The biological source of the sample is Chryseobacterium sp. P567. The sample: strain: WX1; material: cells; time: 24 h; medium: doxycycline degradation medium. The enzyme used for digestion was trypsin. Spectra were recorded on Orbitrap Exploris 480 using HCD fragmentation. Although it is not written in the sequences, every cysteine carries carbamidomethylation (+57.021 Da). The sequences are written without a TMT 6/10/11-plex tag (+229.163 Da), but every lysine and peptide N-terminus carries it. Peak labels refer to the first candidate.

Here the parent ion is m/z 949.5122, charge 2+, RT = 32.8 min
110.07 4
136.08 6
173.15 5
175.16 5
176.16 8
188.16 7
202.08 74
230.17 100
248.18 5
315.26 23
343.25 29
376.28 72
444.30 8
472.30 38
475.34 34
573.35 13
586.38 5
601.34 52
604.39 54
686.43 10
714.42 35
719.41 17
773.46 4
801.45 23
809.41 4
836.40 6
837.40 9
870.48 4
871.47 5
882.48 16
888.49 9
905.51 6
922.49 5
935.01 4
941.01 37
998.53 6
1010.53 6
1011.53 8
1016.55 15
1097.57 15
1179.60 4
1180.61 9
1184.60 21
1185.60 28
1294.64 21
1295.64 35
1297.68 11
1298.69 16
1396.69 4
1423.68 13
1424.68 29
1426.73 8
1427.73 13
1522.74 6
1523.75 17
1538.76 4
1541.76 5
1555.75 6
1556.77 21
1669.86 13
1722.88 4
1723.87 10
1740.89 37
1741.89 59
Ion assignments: 376.28 (y1) | 475.34 (y2) | 604.39 (y3) | 719.41 (y4) | 882.48 (y5) | 1010.53 (y6) | 1097.57 (y7) | 1184.60 (y8) | 1297.68 (y9) | 1426.73 (y10) | 1555.75 (y11) | 343.25 (b1) | 472.30 (b2) | 601.34 (b3) | 714.42 (b4) | 801.45 (b5) | 888.49 (b6) | 1016.55 (b7) | 1179.60 (b8) | 1294.64 (b9) | 1423.68 (b10) | 1522.74 (b11) | 586.38 (y3-H2O) | 870.48 (b6-H2O) | 998.53 (b7-H2O) | 315.26 (a1) | 444.30 (a2) | 573.35 (a3) | 686.43 (a4) | 773.46 (a5) | 941.01 (precursor-NH3++) | 136.08 (immonium Y) | 230.17 (cleaved tag) | 1185.60 (y8 isotope) | 1298.69 (y9 isotope) | 1427.73 (y10 isotope)
Peptide: LEELSSQYDEVK
ID confidence: 99%
Calculated mass: 1897.0086 Da; Intensity explained: 66%; Backbone bonds with an ion: 11 of 11; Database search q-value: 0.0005; Observed mass: 1897.010 Da